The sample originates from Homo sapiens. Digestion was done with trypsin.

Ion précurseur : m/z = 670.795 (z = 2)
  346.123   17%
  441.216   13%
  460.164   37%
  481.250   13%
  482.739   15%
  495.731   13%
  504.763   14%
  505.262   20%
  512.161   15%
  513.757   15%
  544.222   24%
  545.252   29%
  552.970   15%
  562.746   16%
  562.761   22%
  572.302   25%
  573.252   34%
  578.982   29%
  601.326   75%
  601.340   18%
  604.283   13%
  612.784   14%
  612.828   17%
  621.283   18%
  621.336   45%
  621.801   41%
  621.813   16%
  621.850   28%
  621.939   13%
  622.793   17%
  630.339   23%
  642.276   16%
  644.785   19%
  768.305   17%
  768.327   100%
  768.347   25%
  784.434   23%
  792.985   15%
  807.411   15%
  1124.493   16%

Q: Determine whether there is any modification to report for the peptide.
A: Yes. On the peptide: phosphorylation on S6.

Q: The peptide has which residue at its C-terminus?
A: Arginine (R).

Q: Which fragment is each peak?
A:
- 346.123: b_3
- 441.216: y_7²⁺
- 460.164: b_4
- 513.757: y_9-H3PO4²⁺
- 545.252: a_5
- 562.746: y_9²⁺
- 573.252: b_5
- 601.326: y_5
- 621.801: prec-H3PO4²⁺
- 642.276: b_6-H3PO4
- 768.327: y_6
- 1124.493: y_9

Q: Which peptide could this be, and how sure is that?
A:
  SEENIS[Phospho]PDTIR	99%

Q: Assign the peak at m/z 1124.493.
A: The ion y_9 accounts for m/z 1124.493: the last 9 residues (ENISPDTIR), charge 1+.

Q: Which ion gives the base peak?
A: The signal at m/z 768.327 corresponds to y_6, namely the last 6 residues (SPDTIR), charge 1+.

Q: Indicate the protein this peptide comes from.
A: Jouberin (AHI1, Q8N157), residues 40 to 50.

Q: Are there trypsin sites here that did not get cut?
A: The peptide contains none.